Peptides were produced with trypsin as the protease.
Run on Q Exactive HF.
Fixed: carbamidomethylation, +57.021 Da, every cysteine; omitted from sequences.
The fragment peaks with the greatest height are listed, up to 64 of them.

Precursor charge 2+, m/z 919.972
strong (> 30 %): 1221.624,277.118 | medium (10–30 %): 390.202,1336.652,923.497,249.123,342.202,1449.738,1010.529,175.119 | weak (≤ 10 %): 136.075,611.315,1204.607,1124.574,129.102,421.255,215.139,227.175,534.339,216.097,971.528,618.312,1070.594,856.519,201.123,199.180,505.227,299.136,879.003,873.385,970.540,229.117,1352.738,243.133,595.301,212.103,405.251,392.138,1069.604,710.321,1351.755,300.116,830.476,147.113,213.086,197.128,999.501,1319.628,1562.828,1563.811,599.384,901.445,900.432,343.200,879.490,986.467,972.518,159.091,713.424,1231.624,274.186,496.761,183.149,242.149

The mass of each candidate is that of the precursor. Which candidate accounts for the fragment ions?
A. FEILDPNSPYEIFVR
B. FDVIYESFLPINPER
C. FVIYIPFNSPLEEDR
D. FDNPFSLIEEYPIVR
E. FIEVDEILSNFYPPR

Answer A: FEILDPNSPYEIFVR.

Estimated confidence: near certain, 99%
Ions assigned: y1 = 175.119 | y2 = 274.186 | y3 = 421.255 | y4 = 534.339 | y7 = 923.497 | y8 = 1010.529 | y9 = 1124.574 | y10 = 1221.624 | y10^2 = 611.315 | y11 = 1336.652 | y12 = 1449.738 | y13 = 1562.828 | b2 = 277.118 | b3 = 390.202 | b5 = 618.312 | y8-H2O^2 = 496.761 | y10-NH3 = 1204.607 | y11-NH3 = 1319.628 | a2 = 249.123 | internal-IL-CO = 199.180 | internal-LD-CO = 201.123 | internal-PN = 212.103 | internal-DP = 213.086 | internal-EI-CO = 215.139 | internal-IL = 227.175 | internal-LD = 229.117 | internal-EI = 243.133 | internal-PNS = 299.136 | internal-ILD = 342.202 | immonium Y = 136.075